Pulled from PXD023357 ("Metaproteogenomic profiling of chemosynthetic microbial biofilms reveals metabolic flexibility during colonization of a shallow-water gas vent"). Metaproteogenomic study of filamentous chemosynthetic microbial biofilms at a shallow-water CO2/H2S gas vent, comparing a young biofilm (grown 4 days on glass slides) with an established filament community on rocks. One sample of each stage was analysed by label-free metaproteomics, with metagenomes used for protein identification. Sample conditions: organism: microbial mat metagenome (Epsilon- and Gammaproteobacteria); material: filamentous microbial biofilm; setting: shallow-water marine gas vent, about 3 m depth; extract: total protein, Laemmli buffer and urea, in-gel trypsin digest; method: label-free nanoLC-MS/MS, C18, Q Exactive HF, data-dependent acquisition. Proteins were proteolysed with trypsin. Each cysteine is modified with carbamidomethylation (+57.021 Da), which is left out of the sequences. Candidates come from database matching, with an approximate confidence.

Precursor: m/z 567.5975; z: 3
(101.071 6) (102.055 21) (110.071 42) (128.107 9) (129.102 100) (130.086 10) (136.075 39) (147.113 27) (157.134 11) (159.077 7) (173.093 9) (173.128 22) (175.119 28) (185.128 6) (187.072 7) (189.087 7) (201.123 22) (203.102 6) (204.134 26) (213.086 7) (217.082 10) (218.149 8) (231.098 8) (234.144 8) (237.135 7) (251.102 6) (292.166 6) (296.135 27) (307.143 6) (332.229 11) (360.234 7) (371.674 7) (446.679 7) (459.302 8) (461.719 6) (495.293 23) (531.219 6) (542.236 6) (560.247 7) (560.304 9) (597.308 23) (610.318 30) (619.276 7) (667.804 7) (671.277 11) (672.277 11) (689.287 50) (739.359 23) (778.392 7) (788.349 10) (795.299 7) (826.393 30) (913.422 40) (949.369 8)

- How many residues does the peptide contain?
  The peptide is 15 residues long.

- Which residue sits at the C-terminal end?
  K, lysine.

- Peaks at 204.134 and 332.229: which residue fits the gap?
  That is a gap of 128.095, so it matches lysine (K) (residue mass 128.095).

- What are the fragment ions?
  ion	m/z
y1 +K	147.113
y2 +G	204.134
y3 +K	332.229
y4 +Y	495.293
y5 +D	610.318
y6 +E	739.359
y7 +S	826.393
y8 +S	913.422
b2 +TG	159.077
b3 +H	296.135
b5 +YT	560.247
b6 +E	689.287
b7 +V	788.349
y1-H2O	129.102
y1-NH3	130.086
b5-H2O	542.236
b6-H2O	671.277
int SE-CO	189.087
int TE-CO	203.102
int TE-H2O	213.086
int SE	217.082
int TE	231.098
int YK	292.166
int HYTE	531.219
imm(E)	102.055
imm(H)	110.071
imm(Y)	136.075

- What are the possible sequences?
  {"TGHYTEVSSEDYKGK": 0.99}

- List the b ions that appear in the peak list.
  b2, b3, b5, b6 and b7.

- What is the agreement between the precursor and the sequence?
  The mass error is +1.0 ppm, as the calculated m/z is 567.5969.